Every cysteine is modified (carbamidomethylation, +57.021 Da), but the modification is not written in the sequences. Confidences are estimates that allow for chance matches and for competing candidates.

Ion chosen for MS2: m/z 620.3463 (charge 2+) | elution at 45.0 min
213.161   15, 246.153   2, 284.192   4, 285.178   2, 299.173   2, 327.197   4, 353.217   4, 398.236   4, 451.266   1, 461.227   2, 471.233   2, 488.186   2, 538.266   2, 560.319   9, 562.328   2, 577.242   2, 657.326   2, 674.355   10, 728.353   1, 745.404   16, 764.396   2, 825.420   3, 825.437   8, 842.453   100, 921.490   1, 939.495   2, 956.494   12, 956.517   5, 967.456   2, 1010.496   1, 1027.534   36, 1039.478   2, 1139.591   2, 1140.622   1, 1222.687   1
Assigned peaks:
- y2, 246.153
- y5, 560.319
- y6, 674.355
- y7, 745.404
- y8, 842.453
- y9, 956.494
- y10, 1027.534
- y11, 1140.622
- b2, 213.161
- b4, 398.236
- y6-NH3, 657.326
- y8-NH3, 825.420
- y10-NH3, 1010.496
- int. LAN, 299.173
Possible sequences:
* VLANPANSQVAR	99%
Modifications: none
Explained intensity: 80%
Cleavages seen: 8 of 11
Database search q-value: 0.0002
Observed mass: 1238.678 Da

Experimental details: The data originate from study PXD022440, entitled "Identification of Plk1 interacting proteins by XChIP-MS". Organism(s): Xenopus laevis. The sample: material: chromatin immunoprecipitate from sperm nuclei replicated in egg extract; extract: formaldehyde cross-linked chromatin immunoprecipitation, in-gel tryptic digest. Peptides were generated by digestion with trypsin. Acquired on TripleTOF 4600.